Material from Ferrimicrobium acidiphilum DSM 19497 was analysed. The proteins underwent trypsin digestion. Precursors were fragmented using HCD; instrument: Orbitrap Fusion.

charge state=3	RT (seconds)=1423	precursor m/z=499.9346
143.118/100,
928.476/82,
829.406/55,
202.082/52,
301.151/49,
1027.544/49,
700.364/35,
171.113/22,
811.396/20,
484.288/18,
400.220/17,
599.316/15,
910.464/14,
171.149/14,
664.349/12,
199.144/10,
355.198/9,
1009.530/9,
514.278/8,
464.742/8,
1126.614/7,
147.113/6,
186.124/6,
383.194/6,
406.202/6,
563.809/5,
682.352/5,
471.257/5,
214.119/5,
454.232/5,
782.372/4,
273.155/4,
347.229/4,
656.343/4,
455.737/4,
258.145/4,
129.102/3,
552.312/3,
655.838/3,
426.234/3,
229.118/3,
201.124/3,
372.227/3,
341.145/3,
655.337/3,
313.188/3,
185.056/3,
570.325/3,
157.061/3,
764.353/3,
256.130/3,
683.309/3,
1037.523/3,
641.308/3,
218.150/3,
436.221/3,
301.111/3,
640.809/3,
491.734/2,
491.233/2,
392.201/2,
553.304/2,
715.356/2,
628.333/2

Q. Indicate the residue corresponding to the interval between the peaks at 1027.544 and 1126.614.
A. It works out to 99.070, which fits valine (V) (residue mass 99.068).

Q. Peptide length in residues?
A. Number of residues: 14.

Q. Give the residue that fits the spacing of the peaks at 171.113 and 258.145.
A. Between the peaks lies a gap of 87.032, matching serine (S), for which the residue mass is 87.032.

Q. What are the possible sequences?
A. GISNVVVETN(+0.98)HTVK
Confidence in the match: confident
Also possible: none

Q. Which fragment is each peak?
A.
143.12  a2
928.48  y8
829.41  y7
202.08  int. SN
301.15  int. SNV
1027.54  y9
700.36  y6
171.11  b2
811.40  y7-H2O
484.29  y4
400.22  int. SNVV
599.32  y5
910.46  y8-H2O
171.15  int. VV-CO
664.35  y12(2+)
199.14  int. VV
1009.53  y9-H2O
514.28  y9(2+)
464.74  y8(2+)
1126.61  y10
147.11  y1
186.12  int. NV-CO
406.20  y7-H2O(2+)
563.81  y10(2+)
682.35  y6-H2O
471.26  b5
214.12  int. NV
454.23  b5-NH3
347.23  y3
656.34  y12-NH3(2+) M+1
455.74  y8-H2O(2+)
258.15  b3
129.10  y1-H2O
552.31  b6-H2O
655.84  y12-NH3(2+)
229.12  int. VE
201.12  int. IS
655.34  y12-H2O(2+)
313.19  int. NVV
570.33  b6
553.30  b6-NH3

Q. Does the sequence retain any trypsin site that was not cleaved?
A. None present.

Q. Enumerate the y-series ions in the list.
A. y1, y3, y4, y5, y6, y7, y8, y9, y10 and y12.